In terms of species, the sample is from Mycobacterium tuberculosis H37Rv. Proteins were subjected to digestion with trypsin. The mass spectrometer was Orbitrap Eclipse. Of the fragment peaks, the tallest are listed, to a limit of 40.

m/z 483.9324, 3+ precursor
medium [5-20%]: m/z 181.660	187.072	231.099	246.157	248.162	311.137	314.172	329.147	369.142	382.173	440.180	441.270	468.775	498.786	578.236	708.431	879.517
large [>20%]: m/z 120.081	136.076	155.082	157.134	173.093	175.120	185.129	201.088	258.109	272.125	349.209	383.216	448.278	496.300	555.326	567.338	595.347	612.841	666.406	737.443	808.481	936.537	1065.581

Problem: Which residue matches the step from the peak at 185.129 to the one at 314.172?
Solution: With a residue mass of 129.043, glutamate (E) matches the gap of 129.043.

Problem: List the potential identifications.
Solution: IAEAEGAAAVALHAR, probability 99%

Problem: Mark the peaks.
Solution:
a2 157.134
AE-CO internal 173.093
y1 175.120
b2 185.129
EG internal 187.072
AE internal 201.088
y2 246.157
AEG internal 258.109
AEA internal 272.125
b3 314.172
AEGA internal 329.147
y3 383.216
y10++ 468.775
y4 496.300
y5 567.338
y6 666.406
y7 737.443
y8 808.481
y9 879.517
y10 936.537
y11 1065.581
Looks chimeric with: EELFVTTK (2+, m/z 483.76): y2 248.162, y3 349.209, y4 448.278, y5 595.347, y6 708.431